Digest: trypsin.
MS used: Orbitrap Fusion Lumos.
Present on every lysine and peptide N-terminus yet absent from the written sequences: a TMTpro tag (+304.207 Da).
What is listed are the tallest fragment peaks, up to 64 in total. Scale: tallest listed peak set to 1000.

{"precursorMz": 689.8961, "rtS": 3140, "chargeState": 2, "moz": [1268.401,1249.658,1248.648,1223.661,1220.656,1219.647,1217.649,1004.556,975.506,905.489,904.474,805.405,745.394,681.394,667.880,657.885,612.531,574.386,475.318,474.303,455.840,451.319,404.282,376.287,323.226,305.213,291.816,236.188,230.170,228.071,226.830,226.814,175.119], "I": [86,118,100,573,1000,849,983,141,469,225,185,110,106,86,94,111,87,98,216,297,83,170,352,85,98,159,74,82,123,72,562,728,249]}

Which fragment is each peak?
- y1, 175.119
- y4, 474.303
- y7, 805.405
- y8, 904.474
- y9, 975.506
- b1, 404.282
- b2, 475.318
- b3, 574.386
- b6, 905.489
- b7, 1004.556
- a1, 376.287
- whole tag, 305.213

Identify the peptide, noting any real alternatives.
1) VAVDSEVTVR (secure, 99%)

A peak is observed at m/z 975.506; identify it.
That peak, m/z 975.506, is y9: the last 9 residues (AVDSEVTVR), charge 1+.